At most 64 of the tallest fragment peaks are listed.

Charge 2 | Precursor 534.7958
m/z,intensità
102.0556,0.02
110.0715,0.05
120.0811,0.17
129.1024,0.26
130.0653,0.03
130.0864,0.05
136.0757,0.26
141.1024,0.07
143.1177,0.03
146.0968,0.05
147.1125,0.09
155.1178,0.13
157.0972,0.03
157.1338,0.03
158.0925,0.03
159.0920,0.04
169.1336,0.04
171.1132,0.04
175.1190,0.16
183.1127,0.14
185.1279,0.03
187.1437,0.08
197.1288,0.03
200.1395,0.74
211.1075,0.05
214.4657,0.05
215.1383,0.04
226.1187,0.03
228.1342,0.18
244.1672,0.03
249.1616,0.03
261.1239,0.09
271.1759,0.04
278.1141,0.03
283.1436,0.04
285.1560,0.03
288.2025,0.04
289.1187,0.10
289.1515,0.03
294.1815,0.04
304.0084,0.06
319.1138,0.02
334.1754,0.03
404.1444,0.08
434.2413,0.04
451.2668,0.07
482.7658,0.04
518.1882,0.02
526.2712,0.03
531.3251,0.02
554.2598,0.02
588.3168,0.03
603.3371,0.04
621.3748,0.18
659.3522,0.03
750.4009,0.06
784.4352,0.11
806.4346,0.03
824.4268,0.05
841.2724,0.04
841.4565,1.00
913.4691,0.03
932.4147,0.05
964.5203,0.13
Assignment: NIGYGLYLR
Confidence in the match: 99%
Next best: none found
Molecular formula: C50H77N13O13
Calculated mass: 1067.5764 Da
Mass error: +0.6 ppm
Share of listed intensity explained: 55%
Backbone bonds with an ion: 6 of 8
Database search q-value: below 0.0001
Source protein: Transcription-repair-coupling factor (mfd, A0AAI8MJG0)
Residues: 854-862
Taxon: Helicobacter cinaedi
Observed mass: 1067.577 Da
Residues whose order the peaks leave open: N1-I2, G5-L6
Ion assignments:
175.12 y1+
288.20 y2+
451.27 y3+
621.37 y5+
784.44 y6+
841.46 y7+
228.13 b2+
285.16 b3+
158.09 y1-NH3+
271.18 y2-NH3+
434.24 y3-NH3+
824.43 y7-NH3+
211.11 b2-NH3+
200.14 a2+
143.12 int(IG-CO)
171.11 int(IG)
278.11 int(GYG)
334.18 int(IGY)
136.08 imm. Y

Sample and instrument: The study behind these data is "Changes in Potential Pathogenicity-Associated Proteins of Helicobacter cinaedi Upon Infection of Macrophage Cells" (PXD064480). Sample species: Helicobacter cinaedi CCUG 18818 = ATCC BAA-847. Experimental condition: strain: ATCC BAA-847. The proteins underwent trypsin digestion. The measurements were made on Q Exactive HF.